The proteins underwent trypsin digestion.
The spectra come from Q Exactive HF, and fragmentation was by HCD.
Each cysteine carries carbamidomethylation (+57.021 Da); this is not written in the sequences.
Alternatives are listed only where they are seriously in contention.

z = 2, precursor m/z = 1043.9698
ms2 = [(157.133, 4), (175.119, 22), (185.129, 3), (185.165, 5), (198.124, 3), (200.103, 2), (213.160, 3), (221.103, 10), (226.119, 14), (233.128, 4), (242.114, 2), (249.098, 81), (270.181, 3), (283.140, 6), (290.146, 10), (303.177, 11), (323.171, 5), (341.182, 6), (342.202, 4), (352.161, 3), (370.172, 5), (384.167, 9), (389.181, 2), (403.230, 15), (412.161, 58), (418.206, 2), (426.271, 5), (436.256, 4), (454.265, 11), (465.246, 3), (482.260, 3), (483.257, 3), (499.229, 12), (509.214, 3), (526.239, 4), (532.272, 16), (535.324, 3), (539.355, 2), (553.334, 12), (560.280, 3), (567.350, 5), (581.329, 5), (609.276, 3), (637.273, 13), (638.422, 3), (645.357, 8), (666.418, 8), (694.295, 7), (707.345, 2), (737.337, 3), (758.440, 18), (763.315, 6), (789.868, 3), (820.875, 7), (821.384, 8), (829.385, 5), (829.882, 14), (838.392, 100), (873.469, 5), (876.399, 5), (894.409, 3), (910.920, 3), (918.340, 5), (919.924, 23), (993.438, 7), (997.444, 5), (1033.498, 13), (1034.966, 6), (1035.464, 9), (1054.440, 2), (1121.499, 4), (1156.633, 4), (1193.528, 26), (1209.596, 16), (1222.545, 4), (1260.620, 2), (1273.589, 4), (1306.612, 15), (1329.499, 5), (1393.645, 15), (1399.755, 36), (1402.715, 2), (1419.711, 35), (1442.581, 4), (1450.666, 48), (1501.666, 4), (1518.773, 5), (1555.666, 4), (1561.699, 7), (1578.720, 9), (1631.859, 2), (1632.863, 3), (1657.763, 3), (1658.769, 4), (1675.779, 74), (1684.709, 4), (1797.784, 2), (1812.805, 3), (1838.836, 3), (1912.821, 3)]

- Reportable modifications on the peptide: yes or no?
  Yes, the peptide bears cyclisation to pyroglutamate on the N-terminus.

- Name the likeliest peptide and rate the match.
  {"[-17.0265]-QHYPQGSLCCDLLEIDR": "99%"}

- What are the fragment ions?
  175.119 y1 | 290.146 y2 | 403.230 y3 | 532.272 y4 | 645.357 y5 | 758.440 y6 | 873.469 y7 | 1033.498 y8 | 1193.528 y9 | 1306.612 y10 | 1393.645 y11 | 1450.666 y12 | 1578.720 y13 | 789.868 y13(2+) | 1675.779 y14 | 838.392 y14(2+) | 1838.836 y15 | 919.924 y15(2+) | 249.098 b2 | 412.161 b3 | 509.214 b4 | 637.273 b5 | 694.295 b6 | 894.409 b8 | 1054.440 b9 | 1329.499 b11 | 1442.581 b12 | 1555.666 b13 | 1684.709 b14 | 1797.784 b15 | 1912.821 b16 | 1561.699 y13-17 | 1657.763 y14-18 | 829.385 y14-18(2+) | 829.882 y14-17(2+) | 910.920 y15-18(2+) | 763.315 b7-18 | 876.399 b8-18 | 221.103 a2 | 384.167 a3 | 609.276 a5 | 1034.966 parent-18(2+) | 1035.464 parent-17(2+) | 198.124 PQ-28 internal | 226.119 PQ internal | 283.140 PQG internal | 342.202 DLL internal | 370.172 PQGS internal | 389.181 YPQ internal | 483.257 PQGSL internal | 526.239 HYPQ internal | 1658.769 y14-18+i
Apparently also in the isolation window: IPGSVLVPLPDIEEGHGIDK (2+), giving 454.265 b5 | 567.350 b6 | 666.418 b7 | 1419.711 y13 | 1518.773 y14 | 1631.859 y15